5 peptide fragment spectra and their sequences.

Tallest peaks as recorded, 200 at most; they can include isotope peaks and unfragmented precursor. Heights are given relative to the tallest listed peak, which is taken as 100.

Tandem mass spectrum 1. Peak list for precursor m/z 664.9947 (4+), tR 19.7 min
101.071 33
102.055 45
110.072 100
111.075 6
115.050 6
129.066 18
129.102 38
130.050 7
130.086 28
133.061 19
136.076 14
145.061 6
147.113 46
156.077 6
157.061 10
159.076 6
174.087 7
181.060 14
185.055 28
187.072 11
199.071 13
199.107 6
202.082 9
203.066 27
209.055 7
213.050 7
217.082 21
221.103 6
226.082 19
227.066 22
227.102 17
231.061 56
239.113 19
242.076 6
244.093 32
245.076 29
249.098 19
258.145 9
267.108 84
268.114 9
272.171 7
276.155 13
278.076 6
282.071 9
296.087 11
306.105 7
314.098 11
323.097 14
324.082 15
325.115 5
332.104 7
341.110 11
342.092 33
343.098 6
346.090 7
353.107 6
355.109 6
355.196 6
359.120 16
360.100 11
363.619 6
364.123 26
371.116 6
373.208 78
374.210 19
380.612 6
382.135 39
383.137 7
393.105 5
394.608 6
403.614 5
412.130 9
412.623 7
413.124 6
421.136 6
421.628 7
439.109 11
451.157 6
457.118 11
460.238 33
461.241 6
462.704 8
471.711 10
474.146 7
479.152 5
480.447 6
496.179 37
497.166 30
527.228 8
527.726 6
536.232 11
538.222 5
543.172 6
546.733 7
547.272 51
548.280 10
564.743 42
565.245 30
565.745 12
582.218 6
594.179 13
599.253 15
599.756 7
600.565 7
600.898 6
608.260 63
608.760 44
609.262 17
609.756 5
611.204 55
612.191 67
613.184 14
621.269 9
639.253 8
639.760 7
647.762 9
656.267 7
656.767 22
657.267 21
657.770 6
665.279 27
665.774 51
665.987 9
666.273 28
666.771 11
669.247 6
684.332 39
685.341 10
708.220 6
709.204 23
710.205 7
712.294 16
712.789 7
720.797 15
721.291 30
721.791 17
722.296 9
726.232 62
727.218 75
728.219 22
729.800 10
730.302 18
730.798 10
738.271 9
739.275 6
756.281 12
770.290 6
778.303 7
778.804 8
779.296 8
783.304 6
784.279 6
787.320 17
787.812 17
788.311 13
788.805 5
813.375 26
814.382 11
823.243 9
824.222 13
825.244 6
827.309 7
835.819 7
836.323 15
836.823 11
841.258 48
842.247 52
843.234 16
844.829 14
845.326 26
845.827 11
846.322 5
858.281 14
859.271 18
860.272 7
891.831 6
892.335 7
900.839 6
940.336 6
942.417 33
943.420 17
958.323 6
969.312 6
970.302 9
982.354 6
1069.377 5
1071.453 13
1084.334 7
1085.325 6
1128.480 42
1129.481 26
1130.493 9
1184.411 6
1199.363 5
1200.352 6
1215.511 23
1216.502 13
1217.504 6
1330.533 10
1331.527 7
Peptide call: HEDNDDDQDDENSGEEEHSSPEK (99%)
Intensity explained: 65% | Organism: Drosophila melanogaster
Peak annotations: H immonium 110.07; b2 267.11; y3 373.21; y11²⁺ 608.26; b6 726.23; internal DD 231.06; b5 611.20; y5 547.27; b7 841.26; y1 147.11; E immonium 102.06; y11²⁺ iso1 608.76; y10²⁺ 564.74; y10 1128.48; y6 684.33; b3 382.14; y1-H2O 129.10; b4 496.18; y4 460.24; Q immonium 101.07; y8 942.42; internal DQ 244.09; y10²⁺ iso1 565.25; y13-NH3²⁺ 721.29; internal ED 245.08; y1-NH3 130.09; internal DD-CO 203.07; b3-H2O 364.12; y15²⁺ iso1 845.33; y7 813.38; y10 iso1 1129.48; b6-NH3 709.20; y11 1215.51; y12-NH3²⁺ 656.77; internal ED-H2O 227.07; y12-NH3²⁺ iso1 657.27; internal ED-CO 217.08; a2 239.11; y3 iso1 374.21; b2-H2O 249.10; y13²⁺ iso1 730.30; y13-NH3²⁺ iso1 721.79; y14²⁺ 787.32; y8 iso1 943.42; internal PE 227.10; y11²⁺ iso2 609.26; internal EDN 359.12; y11-H2O²⁺ 599.25; y15-NH3²⁺ 836.32; y13-H2O²⁺ 720.80; b15²⁺ 858.28; y15²⁺ 844.83; b5-NH3 594.18; y2 276.16; y9 1071.45; y10²⁺ iso2 565.75; y7 iso1 814.38; internal EDN-H2O 341.11; y15-NH3²⁺ iso1 836.82; internal GE 187.07; y15²⁺ iso2 845.83; y9²⁺ 536.23; y13²⁺ 729.80; y5 iso1 548.28; y13²⁺ iso2 730.80; y8²⁺ 471.71; y6 iso1 685.34; b7-H2O²⁺ 412.13; y2-H2O 258.15; b2 iso1 268.11; internal NS 202.08; y13-NH3²⁺ iso2 722.30; y10 iso2 1130.49; b7-H2O 823.24; y14-NH3²⁺ 778.80; y8-H2O²⁺ 462.70; y9-H2O²⁺ 527.23; internal DDD 346.09; b6-NH3 iso1 710.21; internal EDND 474.15; y11-H2O²⁺ iso1 599.76; b5²⁺ 306.11; y14-H2O²⁺ 778.30; b7-NH3²⁺ 412.62; b9 1084.33; internal NS-CO 174.09; b3 iso1 383.14; y15-H2O²⁺ 835.82; y3-H2O 355.20; b7²⁺ 421.14; internal SG 145.06; b6-NH3²⁺ 355.11; b6-H2O 708.22; b6²⁺ 363.62; H immonium iso1 111.08; y9-H2O²⁺ iso1 527.73; y12-NH3²⁺ iso2 657.77; internal GE-CO 159.08; b8 969.31; y4 iso1 461.24; internal PE-CO 199.11; b7-NH3²⁺ iso1 413.12; b4-NH3 479.15; b10 1199.36; y15²⁺ iso3 846.32

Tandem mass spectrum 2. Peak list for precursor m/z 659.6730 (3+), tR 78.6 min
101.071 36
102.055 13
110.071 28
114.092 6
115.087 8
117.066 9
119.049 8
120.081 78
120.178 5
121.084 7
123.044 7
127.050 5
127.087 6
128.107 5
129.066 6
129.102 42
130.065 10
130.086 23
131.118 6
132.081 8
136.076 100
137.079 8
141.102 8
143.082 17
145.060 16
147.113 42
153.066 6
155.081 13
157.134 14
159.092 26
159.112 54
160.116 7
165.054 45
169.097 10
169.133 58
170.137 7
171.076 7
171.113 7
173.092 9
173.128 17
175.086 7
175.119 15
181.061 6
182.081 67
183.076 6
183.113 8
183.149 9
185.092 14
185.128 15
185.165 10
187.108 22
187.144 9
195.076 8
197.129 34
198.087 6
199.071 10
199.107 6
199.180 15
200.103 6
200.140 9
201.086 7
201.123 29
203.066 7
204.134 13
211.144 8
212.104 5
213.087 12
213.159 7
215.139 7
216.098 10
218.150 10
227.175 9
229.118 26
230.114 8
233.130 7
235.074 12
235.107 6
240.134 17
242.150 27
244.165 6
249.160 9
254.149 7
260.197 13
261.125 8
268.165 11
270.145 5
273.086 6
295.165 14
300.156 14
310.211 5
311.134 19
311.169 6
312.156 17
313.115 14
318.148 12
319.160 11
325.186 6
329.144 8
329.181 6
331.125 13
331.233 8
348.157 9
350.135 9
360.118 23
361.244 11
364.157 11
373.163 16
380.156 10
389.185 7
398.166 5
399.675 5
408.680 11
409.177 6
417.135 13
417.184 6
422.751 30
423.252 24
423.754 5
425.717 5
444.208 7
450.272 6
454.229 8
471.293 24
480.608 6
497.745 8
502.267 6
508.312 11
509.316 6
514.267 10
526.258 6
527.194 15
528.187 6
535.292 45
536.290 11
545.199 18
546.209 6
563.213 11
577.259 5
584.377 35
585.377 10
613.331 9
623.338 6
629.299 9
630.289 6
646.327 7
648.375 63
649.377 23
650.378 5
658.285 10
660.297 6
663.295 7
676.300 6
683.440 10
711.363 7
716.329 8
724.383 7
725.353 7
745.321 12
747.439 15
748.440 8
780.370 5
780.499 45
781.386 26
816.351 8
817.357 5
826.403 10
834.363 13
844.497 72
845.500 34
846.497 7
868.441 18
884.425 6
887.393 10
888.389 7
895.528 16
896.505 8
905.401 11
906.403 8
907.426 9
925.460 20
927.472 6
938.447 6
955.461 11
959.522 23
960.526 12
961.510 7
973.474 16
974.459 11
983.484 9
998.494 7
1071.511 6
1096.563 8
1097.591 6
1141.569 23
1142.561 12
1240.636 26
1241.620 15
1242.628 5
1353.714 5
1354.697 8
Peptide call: EAQSM(ox)ISAAIDPVIGM(ox)LAK (99%)
Intensity explained: 35% | Organism: Drosophila melanogaster
Peak annotations: y8 844.50; y6 648.38; y5 535.29; y8-CH4SO 780.50; y1 147.11; y1-H2O 129.10; Q immonium 101.07; y6-CH4SO 584.38; y8 iso1 845.50; y8²⁺ 422.75; y2-NH3 201.12; y5-CH4SO 471.29; y8²⁺ iso1 423.25; y1-NH3 130.09; y9 959.52; y6 iso1 649.38; b3-H2O 311.13; b5-H2O 545.20; internal DPV 312.16; y9-CH4SO 895.53; y7 747.44; internal AID 300.16; b8 834.36; a1 102.06; y9 iso1 960.53; internal IGM(ox) 318.15; b7-H2O 745.32; b9 905.40; b5 563.21; y5 iso1 536.29; internal PVIGM(ox) 514.27; y7-CH4SO 683.44; y6-CH4SO iso1 585.38; y2 218.15; b9-H2O 887.39; a2 173.09; internal SM(ox)I 348.16; y2-H2O 200.14; b9 iso1 906.40; b3 329.14; b8-H2O 816.35; internal SAA 230.11; y3 331.23; y7 iso1 748.44; y8 iso2 846.50; b9-H2O iso1 888.39; b2 201.09; internal GM(ox)LA 389.19; b2-H2O 183.08; b6 676.30; y6 iso2 650.38; y8²⁺ iso2 423.75; b8-H2O iso1 817.36; internal SAA-H2O 212.10; b4-H2O 398.17; internal PVI 310.21

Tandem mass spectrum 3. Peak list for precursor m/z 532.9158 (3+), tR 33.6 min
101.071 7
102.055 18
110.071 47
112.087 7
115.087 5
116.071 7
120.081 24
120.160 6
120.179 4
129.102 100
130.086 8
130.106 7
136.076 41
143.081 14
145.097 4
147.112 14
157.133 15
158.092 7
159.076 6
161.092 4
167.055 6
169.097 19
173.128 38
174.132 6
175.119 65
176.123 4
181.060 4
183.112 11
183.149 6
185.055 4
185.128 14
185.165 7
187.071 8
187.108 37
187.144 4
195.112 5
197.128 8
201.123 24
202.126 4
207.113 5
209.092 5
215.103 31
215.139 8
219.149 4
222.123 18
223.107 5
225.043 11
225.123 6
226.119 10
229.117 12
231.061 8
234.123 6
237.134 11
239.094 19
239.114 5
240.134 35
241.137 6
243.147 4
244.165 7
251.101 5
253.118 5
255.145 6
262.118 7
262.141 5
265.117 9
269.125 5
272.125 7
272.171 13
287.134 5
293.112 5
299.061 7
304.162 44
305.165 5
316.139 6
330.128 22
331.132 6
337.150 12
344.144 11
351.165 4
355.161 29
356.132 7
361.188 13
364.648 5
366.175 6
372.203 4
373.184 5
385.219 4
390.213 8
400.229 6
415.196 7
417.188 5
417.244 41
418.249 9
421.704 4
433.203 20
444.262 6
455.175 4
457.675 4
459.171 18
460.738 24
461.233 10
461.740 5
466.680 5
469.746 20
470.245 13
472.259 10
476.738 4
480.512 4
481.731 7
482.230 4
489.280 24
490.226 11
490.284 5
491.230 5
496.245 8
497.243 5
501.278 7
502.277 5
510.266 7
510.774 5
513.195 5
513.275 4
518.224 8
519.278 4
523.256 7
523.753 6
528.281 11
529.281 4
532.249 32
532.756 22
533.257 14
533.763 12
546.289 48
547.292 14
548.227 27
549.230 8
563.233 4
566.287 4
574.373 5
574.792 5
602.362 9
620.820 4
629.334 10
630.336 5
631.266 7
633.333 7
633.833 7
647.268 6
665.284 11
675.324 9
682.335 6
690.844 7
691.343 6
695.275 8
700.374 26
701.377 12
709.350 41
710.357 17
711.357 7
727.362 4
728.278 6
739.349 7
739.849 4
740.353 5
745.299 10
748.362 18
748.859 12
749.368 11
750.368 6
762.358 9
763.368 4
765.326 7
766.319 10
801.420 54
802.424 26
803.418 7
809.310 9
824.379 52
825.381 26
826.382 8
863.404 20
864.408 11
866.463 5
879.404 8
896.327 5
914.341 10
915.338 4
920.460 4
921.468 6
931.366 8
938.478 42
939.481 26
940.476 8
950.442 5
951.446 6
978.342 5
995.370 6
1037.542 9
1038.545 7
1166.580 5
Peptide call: KNFVIGENM(ox)DEER (99%)
Intensity explained: 15%
Peak annotations: y1 175.12; y2 304.16; y4 548.23; F immonium 120.08; b4 489.28; y3 433.20; E immonium 102.06; b4-NH3 472.26; b2-NH3 226.12; b5 602.36; y6 809.31; b3 390.21; y4 iso1 549.23; y3-H2O 415.20; R-NH3 immonium 112.09; y1-NH3 158.09; y5-CH4SO 631.27; y8 995.37; y2 iso1 305.17; y2-NH3 287.13; b4 iso1 490.28; a5 574.37; b3-NH3 373.18; y8-NH3 978.34; b3-H2O 372.20; b2 243.15; y1 iso1 176.12

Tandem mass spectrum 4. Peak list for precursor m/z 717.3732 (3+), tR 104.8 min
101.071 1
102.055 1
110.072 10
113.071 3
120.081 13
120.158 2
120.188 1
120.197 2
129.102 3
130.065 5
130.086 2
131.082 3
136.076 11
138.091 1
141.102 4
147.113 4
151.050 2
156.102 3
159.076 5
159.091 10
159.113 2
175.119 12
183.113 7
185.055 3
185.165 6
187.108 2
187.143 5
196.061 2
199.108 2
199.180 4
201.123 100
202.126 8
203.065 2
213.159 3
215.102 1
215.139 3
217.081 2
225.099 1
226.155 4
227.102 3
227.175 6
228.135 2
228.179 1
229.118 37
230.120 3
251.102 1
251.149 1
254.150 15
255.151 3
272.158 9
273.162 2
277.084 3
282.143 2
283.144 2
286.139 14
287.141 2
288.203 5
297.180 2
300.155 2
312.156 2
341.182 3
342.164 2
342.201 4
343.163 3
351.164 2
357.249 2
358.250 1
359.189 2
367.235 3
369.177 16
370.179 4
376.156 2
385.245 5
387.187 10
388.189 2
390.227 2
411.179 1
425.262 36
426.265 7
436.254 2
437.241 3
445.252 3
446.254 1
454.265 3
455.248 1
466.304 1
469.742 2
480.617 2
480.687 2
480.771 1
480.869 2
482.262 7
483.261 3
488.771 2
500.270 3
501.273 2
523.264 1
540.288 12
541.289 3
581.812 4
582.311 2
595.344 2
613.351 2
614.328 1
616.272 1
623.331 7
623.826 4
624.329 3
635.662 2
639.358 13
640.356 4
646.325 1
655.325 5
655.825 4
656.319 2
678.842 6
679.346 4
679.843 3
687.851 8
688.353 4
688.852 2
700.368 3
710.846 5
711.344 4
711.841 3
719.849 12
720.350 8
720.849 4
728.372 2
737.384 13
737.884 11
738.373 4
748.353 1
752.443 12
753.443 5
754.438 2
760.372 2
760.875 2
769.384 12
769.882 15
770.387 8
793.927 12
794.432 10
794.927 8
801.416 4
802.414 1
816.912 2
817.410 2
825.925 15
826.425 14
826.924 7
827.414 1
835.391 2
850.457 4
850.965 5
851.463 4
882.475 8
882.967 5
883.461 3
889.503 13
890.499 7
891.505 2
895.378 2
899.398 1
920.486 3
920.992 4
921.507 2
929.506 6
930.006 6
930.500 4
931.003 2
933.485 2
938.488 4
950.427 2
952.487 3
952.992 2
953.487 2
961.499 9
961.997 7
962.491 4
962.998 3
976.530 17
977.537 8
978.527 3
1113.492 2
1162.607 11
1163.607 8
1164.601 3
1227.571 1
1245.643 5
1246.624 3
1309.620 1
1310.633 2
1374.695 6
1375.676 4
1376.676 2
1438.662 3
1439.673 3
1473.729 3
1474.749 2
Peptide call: DLGTLLVEM(ox)WSHLVDHLR (99%)
Intensity explained: 76% | Organism: Drosophila melanogaster
Peak annotations: a2 201.12; b2 229.12; y3 425.26; y8 976.53; b4-H2O 369.18; y13²⁺ 825.93; y12²⁺ iso1 769.88; internal LGT-H2O 254.15; b3 286.14; y13²⁺ iso1 826.43; y12-CH4SO²⁺ 737.38; y5 639.36; y7 889.50; y4 540.29; y11²⁺ 719.85; y1 175.12; y12²⁺ 769.38; y13-CH4SO²⁺ 793.93; y6 752.44; y12-CH4SO²⁺ iso1 737.88; y9 1162.61; H immonium 110.07; b4 387.19; W immonium 159.09; y13-CH4SO²⁺ iso1 794.43; y16²⁺ 961.50; internal LGT 272.16; y13-CH4SO²⁺ iso2 794.93; a2 iso1 202.13; y9 iso1 1163.61; y8 iso1 977.54; y11-CH4SO²⁺ 687.85; y12²⁺ iso2 770.39; y11²⁺ iso1 720.35; y14²⁺ 882.48; y16²⁺ iso1 962.00; y7 iso1 890.50; b5-H2O 482.26; y10-CH4SO²⁺ 623.33; y3 iso1 426.27; y13²⁺ iso2 826.92; y16-CH4SO²⁺ 929.51; y16-CH4SO²⁺ iso1 930.01; y11-CH4SO 1374.70; internal LL 227.18; internal LV-CO 185.17; y10²⁺ 655.33; internal TL-CO 187.14; y6 iso1 753.44; y2 288.20; internal GT 159.08; internal LGTL 385.25; y10-CH4SO 1245.64; y11-H2O²⁺ 710.85; internal LL-CO 199.18; y11-CH4SO²⁺ iso1 688.35; y5 iso1 640.36; y9²⁺ 581.81; internal LVE 342.20; y11²⁺ iso2 720.85; y16-CH4SO²⁺ iso2 930.50; y10²⁺ iso1 655.83; y11-H2O²⁺ iso1 711.34; b4-H2O iso1 370.18; y16²⁺ iso2 962.49; internal LGT-H2O iso1 255.15; internal LV 213.16; b5 500.27; y4 iso1 541.29; internal EM(ox) 277.08; internal GT-CO 131.08; y11-H2O²⁺ iso2 711.84; b5-H2O iso1 483.26; internal TL 215.14; y7²⁺ 445.25; b2 iso1 230.12; y9 iso2 1164.60; y16²⁺ iso3 963.00; y16-H2O²⁺ 952.49; y12-H2O²⁺ 760.37; b6-H2O 595.34; y12-H2O²⁺ iso1 760.88; internal VD-CO 187.11; y8²⁺ 488.77; y16-H2O²⁺ iso1 952.99; internal VEM(ox) 376.16; y16-CH4SO²⁺ iso3 931.00; y11-CH4SO²⁺ iso2 688.85; b4 iso1 388.19; b5 iso1 501.27; y13-H2O²⁺ 816.91; y7-H2O²⁺ 436.25; b6 613.35; internal LGT iso1 273.16; y9²⁺ iso1 582.31; y13-H2O²⁺ iso1 817.41; y16-H2O²⁺ iso2 953.49; y7 iso2 891.51; b3 iso1 287.14; internal WSH 411.18; internal SH 225.10; internal VD 215.10; y4-NH3 523.26; E immonium 102.06; internal HL 251.15; y10-H2O²⁺ 646.33; internal LL iso1 228.18

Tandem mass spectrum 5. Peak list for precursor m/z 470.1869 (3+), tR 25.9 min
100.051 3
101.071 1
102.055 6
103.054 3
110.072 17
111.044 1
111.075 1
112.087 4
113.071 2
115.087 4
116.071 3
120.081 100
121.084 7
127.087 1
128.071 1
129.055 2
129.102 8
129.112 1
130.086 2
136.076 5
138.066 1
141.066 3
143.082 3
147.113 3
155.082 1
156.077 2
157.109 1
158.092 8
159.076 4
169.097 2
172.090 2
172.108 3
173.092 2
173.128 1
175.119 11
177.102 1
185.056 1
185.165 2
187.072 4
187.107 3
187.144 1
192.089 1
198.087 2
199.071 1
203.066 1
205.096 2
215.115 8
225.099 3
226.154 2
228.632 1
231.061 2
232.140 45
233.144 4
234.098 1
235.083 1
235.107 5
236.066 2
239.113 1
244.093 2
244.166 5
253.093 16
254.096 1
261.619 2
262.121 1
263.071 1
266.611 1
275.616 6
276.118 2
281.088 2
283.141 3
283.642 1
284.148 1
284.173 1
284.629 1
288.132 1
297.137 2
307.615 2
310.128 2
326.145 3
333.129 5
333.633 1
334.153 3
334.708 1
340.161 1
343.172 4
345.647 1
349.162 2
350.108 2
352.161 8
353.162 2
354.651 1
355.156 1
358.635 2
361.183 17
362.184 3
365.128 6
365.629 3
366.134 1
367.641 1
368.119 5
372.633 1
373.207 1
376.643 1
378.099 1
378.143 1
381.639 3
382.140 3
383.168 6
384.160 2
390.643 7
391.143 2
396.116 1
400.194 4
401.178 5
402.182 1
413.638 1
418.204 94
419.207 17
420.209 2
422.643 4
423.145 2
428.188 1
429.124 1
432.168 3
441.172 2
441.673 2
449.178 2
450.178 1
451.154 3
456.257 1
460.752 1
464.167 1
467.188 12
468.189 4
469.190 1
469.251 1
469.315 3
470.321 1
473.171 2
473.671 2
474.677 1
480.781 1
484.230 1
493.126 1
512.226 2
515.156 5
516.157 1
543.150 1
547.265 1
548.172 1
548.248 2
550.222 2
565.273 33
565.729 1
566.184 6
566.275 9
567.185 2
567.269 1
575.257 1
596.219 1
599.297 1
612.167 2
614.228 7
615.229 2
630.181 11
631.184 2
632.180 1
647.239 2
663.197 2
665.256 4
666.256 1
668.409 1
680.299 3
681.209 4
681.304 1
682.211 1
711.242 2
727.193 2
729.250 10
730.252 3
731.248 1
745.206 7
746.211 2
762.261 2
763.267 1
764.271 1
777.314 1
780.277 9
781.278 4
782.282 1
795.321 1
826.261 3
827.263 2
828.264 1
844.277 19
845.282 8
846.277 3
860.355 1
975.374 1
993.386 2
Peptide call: VDHDM(ox)DDFGEGR (99%)
Intensity explained: 71%
Peak annotations: F immonium 120.08; y4 418.20; y2 232.14; y5 565.27; b7 844.28; y4 iso1 419.21; y3 361.18; H immonium 110.07; internal DH 253.09; b4 467.19; y1 175.12; b6 729.25; y5 iso1 566.28; b7-CH4SO 780.28; y1-NH3 158.09; b3 352.16; y2-NH3 215.12; b7 iso1 845.28; F immonium iso1 121.08; b5 614.23; b6²⁺ 365.13; E immonium 102.06; internal DHD 368.12; y4-NH3 401.18; internal DHDM(ox) 515.16; internal GE 187.07; b7-CH4SO iso1 781.28; y4-H2O 400.19; internal GE-CO 159.08; R-NH3 immonium 112.09; y2 iso1 233.14; b4 iso1 468.19; y3-H2O 343.17; b6-CH4SO 665.26; b7²⁺ 422.64; y6 680.30; y3 iso1 362.18; b7-H2O 826.26; b6 iso1 730.25; a2 187.11; b6²⁺ iso1 365.63; internal DH-CO 225.10; b3-H2O 334.15; y5²⁺ 283.14; b5-CH4SO 550.22; internal FG 205.10; b4-H2O 449.18; b7²⁺ iso1 423.15; b5²⁺ 307.62; y5-NH3 548.25; y3-H2O²⁺ 172.09; b5 iso1 615.23; internal DD 231.06; internal GEG 244.09; y4 iso2 420.21; b7-H2O iso1 827.26; b6-H2O 711.24; b3 iso1 353.16; y9-CH4SO 993.39; internal DM(ox)D 378.10; b7-CH4SO iso2 782.28; internal DH iso1 254.10; y5²⁺ iso1 283.64; internal DM(ox) 263.07; b7-H2O²⁺ 413.64; internal FG-CO 177.10; y7 795.32; b6-CH4SO iso1 666.26; internal DD-CO 203.07; internal DM(ox)DD 493.13; y4-NH3 iso1 402.18; b6²⁺ iso2 366.13; y5-H2O 547.27; internal DHDM(ox) iso1 516.16; b4²⁺ 234.10; y6 iso1 681.30; R immonium 129.11; H immonium iso1 111.08; b4 iso2 469.19; b4-H2O iso1 450.18; b7-H2O iso2 828.26; y7-H2O 777.31; y1-H2O 157.11

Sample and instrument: This sample is of Drosophila melanogaster origin. Digestion protease: trypsin. The measurements used Q Exactive as the mass spectrometer and HCD for fragmentation.